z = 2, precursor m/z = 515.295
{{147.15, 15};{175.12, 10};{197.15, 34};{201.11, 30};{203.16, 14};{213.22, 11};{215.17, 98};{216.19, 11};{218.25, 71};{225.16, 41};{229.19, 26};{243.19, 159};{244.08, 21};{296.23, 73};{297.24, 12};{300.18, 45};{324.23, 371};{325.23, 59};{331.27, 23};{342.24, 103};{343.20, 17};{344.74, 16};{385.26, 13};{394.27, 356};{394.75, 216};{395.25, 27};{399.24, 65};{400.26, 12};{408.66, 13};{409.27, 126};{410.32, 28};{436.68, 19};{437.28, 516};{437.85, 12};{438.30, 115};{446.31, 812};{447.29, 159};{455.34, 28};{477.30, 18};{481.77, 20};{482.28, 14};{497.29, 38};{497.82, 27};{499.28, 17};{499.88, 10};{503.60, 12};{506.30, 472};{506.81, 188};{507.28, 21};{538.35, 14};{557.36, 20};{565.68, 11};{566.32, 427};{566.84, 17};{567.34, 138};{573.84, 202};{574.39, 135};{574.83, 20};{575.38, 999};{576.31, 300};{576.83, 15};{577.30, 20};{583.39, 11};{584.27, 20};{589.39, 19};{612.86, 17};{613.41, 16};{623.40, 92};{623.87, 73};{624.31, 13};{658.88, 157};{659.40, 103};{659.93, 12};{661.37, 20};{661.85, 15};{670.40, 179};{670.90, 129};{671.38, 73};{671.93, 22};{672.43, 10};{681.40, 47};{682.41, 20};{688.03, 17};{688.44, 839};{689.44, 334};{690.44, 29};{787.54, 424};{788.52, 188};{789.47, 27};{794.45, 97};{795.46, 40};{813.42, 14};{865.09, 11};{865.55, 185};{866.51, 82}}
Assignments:
201.11	y2-NH3
215.17	a2
218.25	y2
225.16	b2-H2O
243.19	b2
324.23	b3-H2O
331.27	y3
342.24	b3
394.27	y7++
437.28	b4-H2O
446.31	y4
447.29	y4 iso1
455.34	b4
506.30	parent-H2O++
566.32	b5-H2O
575.38	y5
576.31	y5 iso1
670.40	y6-H2O
681.40	b6-H2O
682.41	b6-H2O iso1
688.44	y6
689.44	y6 iso1
787.54	y7
788.52	y7 iso1
794.45	b7-H2O
795.46	b7-H2O iso1
865.55	b8-H2O
866.51	b8-H2O iso1
Likeliest peptide: EIVLEDIAK
Posterior probability: 0.99
Modifications: none | Chemical formula: C46H80N10O16 | Monoisotopic mass: 1028.5754 Da | Bond coverage: 6 of 8 | Species: Bifidobacterium longum | Precursor neutral mass: 1028.575 Da

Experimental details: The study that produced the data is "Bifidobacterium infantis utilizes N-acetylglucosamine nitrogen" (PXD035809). Organisms in this study: Bifidobacterium longum subsp. infantis and Bifidobacterium longum subsp. infantis ATCC 15697 = JCM 1222 = DSM 20088. Mid-exponential cell pellets, PBS-washed, lysed in SDS and sonicated; S-Trap reduction, alkylation and trypsin digestion; ZipTip C18 cleanup; Easy-nLC 1000 nanoLC on Orbitrap Fusion, label-free, PEAKS search with 15N as a variable modification. Conditions of this sample: strain: ATCC 15697 (UMA 272); material: cells; medium: modified MRS with L-cysteine 0.03% only; time: mid-exponential phase. The protease here was trypsin. The instrument was Orbitrap Fusion. Fragment m/z values are accurate only to about 0.5.